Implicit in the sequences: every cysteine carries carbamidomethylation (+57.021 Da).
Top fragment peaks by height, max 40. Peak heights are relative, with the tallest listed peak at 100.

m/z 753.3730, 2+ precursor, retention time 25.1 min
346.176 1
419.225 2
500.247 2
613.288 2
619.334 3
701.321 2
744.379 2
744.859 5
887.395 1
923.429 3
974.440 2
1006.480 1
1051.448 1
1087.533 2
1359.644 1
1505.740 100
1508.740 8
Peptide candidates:
1) RIDDNSWSISNAK: 50%
2) RLDDNSWSISNAK: 50%
Leucine and isoleucine cannot be told apart here.
Ion assignments under the best match:
parent 1505.740
parent-NH3 2+ 744.859
y6 619.334
b8 974.440
y4 419.225
b9 1087.533
b6 701.321
parent-H2O 2+ 744.379
b4 500.247
b7 887.395
y9 1006.480
b12 1359.644

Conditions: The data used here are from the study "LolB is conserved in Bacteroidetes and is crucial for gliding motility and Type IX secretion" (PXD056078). The sample was obtained from Flavobacterium johnsoniae. Proteins were digested with trypsin. Data were collected on timsTOF Pro.